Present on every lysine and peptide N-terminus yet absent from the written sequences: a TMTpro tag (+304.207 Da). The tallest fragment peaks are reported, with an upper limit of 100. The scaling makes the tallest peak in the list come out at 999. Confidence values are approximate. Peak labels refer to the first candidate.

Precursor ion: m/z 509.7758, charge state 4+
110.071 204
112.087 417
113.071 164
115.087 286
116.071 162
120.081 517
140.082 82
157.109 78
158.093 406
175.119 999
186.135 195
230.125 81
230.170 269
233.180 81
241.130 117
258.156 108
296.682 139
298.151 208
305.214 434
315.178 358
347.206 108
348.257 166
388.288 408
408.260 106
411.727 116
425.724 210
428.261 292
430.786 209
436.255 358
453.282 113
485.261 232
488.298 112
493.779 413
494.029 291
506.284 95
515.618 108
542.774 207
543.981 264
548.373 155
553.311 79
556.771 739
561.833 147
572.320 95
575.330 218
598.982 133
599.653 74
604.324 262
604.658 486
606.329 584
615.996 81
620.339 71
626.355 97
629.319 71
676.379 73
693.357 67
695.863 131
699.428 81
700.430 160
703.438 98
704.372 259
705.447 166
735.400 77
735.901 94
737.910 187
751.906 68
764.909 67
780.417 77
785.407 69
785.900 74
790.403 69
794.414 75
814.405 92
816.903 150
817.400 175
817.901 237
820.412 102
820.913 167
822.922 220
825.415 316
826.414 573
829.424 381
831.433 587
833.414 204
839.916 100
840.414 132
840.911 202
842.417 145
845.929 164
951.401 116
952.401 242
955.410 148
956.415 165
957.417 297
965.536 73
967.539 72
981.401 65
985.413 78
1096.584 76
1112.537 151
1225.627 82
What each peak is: {"y1 +R": 175.12, "b1 +M": 436.26, "b2(2+) +R": 296.68, "b4(2+) +EE": 425.72, "b6 +FD": 1112.54, "b6(2+)": 556.77, "b7(3+) +K": 515.62, "b8(3+) +I": 553.31, "b9(3+) +G": 572.32, "y1-H2O": 157.11, "y1-NH3": 158.09, "y2-CH4SO": 258.16, "y3-CH4SO": 315.18, "y4-CH4SO": 428.26, "b2-NH3": 575.33, "b3-NH3": 704.37, "b4-NH3": 833.41, "a1": 408.26, "precursor-CH4SO(4+)": 493.78, "immonium R-NH3": 112.09, "immonium F": 120.08, "tag ion": 305.21, "precursor-CH4SO(4+) M+1": 494.03}
Putative peptide: MREEFDKIGM[Oxidation]R
Posterior probability: 99%
Calculated mass: 2035.0840 Da
Mass error: -4.9 ppm
Cleavages seen: 8 of 10

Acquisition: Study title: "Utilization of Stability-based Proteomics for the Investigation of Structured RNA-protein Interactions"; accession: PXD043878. Taxon: Homo sapiens. Sample conditions: strain: LNCaP; material: nuclear lysate. The proteins underwent trypsin digestion. Instrument: Orbitrap Exploris 480, HCD.